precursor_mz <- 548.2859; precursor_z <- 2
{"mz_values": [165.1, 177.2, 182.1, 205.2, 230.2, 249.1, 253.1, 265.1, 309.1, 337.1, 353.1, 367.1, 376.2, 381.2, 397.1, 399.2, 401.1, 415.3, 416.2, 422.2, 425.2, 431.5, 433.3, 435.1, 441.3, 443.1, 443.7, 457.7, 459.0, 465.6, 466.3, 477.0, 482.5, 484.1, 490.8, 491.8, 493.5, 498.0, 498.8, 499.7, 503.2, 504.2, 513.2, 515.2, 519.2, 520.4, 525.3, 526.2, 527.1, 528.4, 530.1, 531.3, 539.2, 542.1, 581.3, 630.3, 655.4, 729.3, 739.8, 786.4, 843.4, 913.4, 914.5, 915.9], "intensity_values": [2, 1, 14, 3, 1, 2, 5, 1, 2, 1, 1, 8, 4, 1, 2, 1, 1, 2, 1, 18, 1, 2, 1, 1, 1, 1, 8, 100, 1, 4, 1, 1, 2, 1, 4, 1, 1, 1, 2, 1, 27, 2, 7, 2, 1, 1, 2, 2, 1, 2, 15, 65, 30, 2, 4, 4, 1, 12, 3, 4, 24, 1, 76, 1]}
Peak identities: 182.1 (y1); 253.1 (y2); 367.1 (y4); 581.3 (y6); 515.2 (b2); 630.3 (b3); 729.3 (b4); 786.4 (b5); 843.4 (b6); 914.5 (b7); 165.1 (y1-NH3); 539.2 (p-H2O++)
Putative peptide: [TMT6plex]-WVDVGGAY (prob. 99%)
Chemical formula: C49[13C]4H75N10[15N]O14
Calculated mass: 1094.5600 Da
Mass error: -2.5 ppm
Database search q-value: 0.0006
Taxon: Rattus norvegicus
Precursor neutral mass: 1094.557 Da
Cleavage: one end was not made by the enzyme
Order not shown by the fragments: W1-V2

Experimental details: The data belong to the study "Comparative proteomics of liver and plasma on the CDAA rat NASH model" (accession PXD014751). Origin (species): Rattus norvegicus. Sample details: strain: Han Wistar (RjHan:WI); time: 12 weeks on diet; diet: CDAA and CSAA animals mixed in one TMT plex. Protein digestion was performed with trypsin. Instrument: Orbitrap Fusion Lumos (fragmentation by CID). Fragment tolerance: 0.5 m/z.